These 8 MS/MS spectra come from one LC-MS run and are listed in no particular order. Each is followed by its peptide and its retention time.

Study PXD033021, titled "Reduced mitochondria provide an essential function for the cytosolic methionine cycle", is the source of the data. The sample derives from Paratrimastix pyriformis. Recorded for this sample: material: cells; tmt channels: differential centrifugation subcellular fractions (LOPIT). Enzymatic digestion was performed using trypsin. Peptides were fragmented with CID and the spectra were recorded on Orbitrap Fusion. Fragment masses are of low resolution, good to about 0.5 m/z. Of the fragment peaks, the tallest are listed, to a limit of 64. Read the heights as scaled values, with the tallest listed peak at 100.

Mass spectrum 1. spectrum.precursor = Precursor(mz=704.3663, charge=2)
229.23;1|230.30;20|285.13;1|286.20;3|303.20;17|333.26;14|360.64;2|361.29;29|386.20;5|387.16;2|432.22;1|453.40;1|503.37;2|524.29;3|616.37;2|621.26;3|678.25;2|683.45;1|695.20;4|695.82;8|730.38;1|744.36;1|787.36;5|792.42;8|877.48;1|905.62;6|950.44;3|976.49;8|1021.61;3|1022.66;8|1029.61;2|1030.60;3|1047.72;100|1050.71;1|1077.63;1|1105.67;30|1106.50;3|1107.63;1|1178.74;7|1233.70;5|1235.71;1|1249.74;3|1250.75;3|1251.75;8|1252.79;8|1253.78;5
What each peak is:
303.20,y2
432.22,y3
503.37,y4
787.36,y7
950.44,y8
1047.72,y9
524.29,y9²⁺
361.29,b1
621.26,b3
792.42,b5
905.62,b6
976.49,b7
1105.67,b8
1233.70,b9
286.20,y2-NH3
1030.60,y9-NH3
333.26,a1
1106.50,b8 13C
Best match: [TMT6plex]-MPYGNLAEQR
Conf.: very strong
Eluted at 78.7 min

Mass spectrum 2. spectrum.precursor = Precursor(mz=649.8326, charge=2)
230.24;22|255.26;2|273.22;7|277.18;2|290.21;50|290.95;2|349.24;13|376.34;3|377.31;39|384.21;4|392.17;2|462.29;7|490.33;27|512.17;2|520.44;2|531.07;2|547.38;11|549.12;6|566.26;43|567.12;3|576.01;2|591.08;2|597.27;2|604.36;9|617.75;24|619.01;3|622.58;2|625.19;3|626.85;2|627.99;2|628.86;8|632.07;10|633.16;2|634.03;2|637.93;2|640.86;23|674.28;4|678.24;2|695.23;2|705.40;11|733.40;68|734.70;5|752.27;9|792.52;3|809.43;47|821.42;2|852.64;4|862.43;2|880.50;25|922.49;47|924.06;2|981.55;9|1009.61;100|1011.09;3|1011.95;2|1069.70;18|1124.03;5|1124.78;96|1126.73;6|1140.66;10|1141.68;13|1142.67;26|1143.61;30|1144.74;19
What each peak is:
290.21,y2
566.26,y4
695.23,y5
752.27,y6
809.43,y7
922.49,y8
377.31,b1
490.33,b2
547.38,b3
604.36,b4
733.40,b5
880.50,b6
1009.61,b7
1124.78,b8
273.22,y2-NH3
349.24,a1
981.55,a7
640.86,parent-H2O²⁺
567.12,y4 13C
Best match: [TMT6plex]-FIGGEFEDR
Conf.: very strong
Eluted at 93.9 min

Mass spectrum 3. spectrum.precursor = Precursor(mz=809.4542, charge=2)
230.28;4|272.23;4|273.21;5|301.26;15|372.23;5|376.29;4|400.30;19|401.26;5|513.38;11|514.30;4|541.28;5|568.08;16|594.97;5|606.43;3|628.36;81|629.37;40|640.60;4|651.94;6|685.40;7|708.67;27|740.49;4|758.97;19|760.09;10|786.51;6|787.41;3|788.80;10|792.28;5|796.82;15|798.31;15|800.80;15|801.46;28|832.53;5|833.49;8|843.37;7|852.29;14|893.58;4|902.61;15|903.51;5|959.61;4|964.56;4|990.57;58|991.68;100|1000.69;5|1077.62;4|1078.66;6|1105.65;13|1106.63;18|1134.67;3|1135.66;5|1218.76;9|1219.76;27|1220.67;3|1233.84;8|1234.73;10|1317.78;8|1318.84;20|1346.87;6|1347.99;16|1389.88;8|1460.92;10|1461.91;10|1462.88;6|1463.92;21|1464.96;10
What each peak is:
272.23,y2
541.28,y5
786.51,y7
990.57,y9
1105.65,y10
1218.76,y11
1317.78,y12
301.26,b1
400.30,b2
513.38,b3
628.36,b4
685.40,b5
832.53,b6
1077.62,b8
1134.67,b9
1346.87,b11
273.21,a1
372.23,a2
1106.63,a9
800.80,parent-H2O²⁺
401.26,b2 13C
514.30,b3 13C
629.37,b4 13C
787.41,y7 13C
Best match: [TMT6plex]-AVLDGFMNGVLPR
Conf.: very strong
Eluted at 140.0 min

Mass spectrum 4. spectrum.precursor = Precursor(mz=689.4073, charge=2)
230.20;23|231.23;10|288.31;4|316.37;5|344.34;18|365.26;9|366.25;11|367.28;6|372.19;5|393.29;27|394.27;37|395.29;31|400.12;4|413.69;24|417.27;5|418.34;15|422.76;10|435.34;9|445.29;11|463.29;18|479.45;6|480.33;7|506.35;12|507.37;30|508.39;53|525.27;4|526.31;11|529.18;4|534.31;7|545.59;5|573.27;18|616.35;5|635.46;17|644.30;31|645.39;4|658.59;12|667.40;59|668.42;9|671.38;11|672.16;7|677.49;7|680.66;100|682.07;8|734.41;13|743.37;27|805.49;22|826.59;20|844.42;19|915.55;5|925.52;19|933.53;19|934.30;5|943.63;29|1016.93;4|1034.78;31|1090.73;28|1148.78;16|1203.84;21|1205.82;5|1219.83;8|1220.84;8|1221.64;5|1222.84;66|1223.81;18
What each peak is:
288.31,y2
435.34,y3
534.31,y4
635.46,y5
734.41,y6
805.49,y7
933.53,y8
1034.78,y9
344.34,b1
445.29,b2
573.27,b3
644.30,b4
743.37,b5
844.42,b6
943.63,b7
1090.73,b8
1203.84,b9
418.34,y3-NH3
394.27,y7-H2O²⁺
826.59,b6-H2O
925.52,b7-H2O
316.37,a1
616.35,a4
680.66,parent-H2O²⁺
645.39,b4 13C
Best match: [TMT6plex]-NTQAVTVFIR
Conf.: very strong
Eluted at 91.5 min

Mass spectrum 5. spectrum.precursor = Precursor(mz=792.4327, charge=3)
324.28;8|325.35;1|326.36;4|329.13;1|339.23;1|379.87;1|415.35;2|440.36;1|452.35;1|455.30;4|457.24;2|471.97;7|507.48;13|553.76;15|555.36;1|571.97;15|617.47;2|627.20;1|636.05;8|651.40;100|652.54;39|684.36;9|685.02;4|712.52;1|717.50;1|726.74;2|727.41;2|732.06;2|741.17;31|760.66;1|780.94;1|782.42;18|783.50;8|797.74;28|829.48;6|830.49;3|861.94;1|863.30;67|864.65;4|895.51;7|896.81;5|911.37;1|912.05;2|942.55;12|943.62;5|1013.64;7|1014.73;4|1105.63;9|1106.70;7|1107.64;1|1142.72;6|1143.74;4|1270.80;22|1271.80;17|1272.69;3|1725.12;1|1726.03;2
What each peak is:
457.24,y4
651.40,y6
326.36,y6²⁺
782.42,y7
895.51,y8
1105.63,y10
553.76,y10²⁺
617.47,y11²⁺
440.36,b2
829.48,b6
415.35,b6²⁺
942.55,b7
471.97,b7²⁺
1013.64,b8
507.48,b8²⁺
1142.72,b9
571.97,b9²⁺
1270.80,b10
636.05,b10²⁺
684.36,b11²⁺
741.17,b12²⁺
797.74,b13²⁺
863.30,b14²⁺
732.06,b12-H2O²⁺
652.54,y6 13C
783.50,y7 13C
830.49,b6 13C
943.62,b7 13C
1014.73,b8 13C
1106.70,y10 13C
1143.74,b9 13C
1271.80,b10 13C
Best match: [TMT6plex]-PLSC[Carbamidomethyl]AALAEQPILMPPPGQR
Conf.: very strong
Eluted at 128.9 min

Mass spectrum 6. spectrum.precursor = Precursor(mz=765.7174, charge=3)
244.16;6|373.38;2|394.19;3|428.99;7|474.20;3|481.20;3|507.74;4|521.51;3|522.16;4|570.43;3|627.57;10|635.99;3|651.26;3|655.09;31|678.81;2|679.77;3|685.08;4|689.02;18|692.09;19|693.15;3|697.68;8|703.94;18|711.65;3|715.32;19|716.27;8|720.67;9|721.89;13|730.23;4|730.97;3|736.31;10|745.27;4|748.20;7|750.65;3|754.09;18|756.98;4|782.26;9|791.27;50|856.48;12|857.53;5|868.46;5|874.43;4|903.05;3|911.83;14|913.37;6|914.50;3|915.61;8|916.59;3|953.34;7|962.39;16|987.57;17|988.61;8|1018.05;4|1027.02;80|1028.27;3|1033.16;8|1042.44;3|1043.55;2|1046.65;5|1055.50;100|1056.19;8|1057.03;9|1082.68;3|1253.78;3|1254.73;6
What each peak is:
244.16,y3
474.20,y5
715.32,y8
913.37,y10
1253.78,y13
627.57,y13²⁺
720.67,y14²⁺
481.20,b2
856.48,b5
1042.44,b6
692.09,b9²⁺
791.27,b11²⁺
911.83,b14²⁺
962.39,b15²⁺
1055.50,b17²⁺
703.94,b17³⁺
736.31,b18³⁺
782.26,b11-H2O²⁺ or b11-NH3²⁺
716.27,y8 13C
857.53,b5 13C
914.50,y10 13C
1043.55,b6 13C
Best match: [TMT6plex]-NHFIDWPSRPTPGSTEGPA
Conf.: very strong
Eluted at 90.0 min

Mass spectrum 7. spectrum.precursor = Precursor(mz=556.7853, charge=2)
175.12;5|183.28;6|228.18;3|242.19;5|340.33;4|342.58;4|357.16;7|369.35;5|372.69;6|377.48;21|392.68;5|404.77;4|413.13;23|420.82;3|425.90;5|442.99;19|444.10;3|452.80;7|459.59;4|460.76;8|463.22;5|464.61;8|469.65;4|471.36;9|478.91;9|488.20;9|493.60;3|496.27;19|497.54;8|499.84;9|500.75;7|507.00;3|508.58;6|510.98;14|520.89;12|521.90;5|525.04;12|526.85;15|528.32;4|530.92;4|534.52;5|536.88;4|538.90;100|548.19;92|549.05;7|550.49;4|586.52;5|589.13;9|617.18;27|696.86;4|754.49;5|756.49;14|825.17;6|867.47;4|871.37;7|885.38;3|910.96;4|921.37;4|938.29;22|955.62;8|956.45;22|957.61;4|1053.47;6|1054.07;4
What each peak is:
175.12,y1
496.27,y4
756.49,y6
885.38,y7
956.45,y8
478.91,y8²⁺
228.18,b2
357.16,b3
488.20,b4
617.18,b5
413.13,b7²⁺
867.47,y7-H2O
921.37,b8-NH3
548.19,parent-H2O²⁺
957.61,y8 13C
Best match: RAEMEHALR
Conf.: very strong
Eluted at 24.5 min

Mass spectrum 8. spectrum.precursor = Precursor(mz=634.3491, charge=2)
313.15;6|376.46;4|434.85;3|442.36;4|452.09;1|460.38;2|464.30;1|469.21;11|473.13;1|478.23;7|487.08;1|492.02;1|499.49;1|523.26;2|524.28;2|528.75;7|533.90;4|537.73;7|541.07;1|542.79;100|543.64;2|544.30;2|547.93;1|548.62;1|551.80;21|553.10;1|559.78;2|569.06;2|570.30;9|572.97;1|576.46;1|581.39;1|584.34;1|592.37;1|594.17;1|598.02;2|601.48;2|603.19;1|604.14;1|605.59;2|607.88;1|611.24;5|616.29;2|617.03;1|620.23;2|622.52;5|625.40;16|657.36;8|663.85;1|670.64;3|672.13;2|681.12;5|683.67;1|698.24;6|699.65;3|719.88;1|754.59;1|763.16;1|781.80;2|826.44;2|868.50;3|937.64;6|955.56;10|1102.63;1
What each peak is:
313.15,y2
611.24,y5
698.24,y6
826.44,y7
442.36,b2
570.30,b3
657.36,b4
868.50,b6
955.56,b7
937.64,b7-H2O
625.40,parent-H2O²⁺
Best match: [TMT6plex]-LVQSPNSFF
Conf.: very strong
Eluted at 139.0 min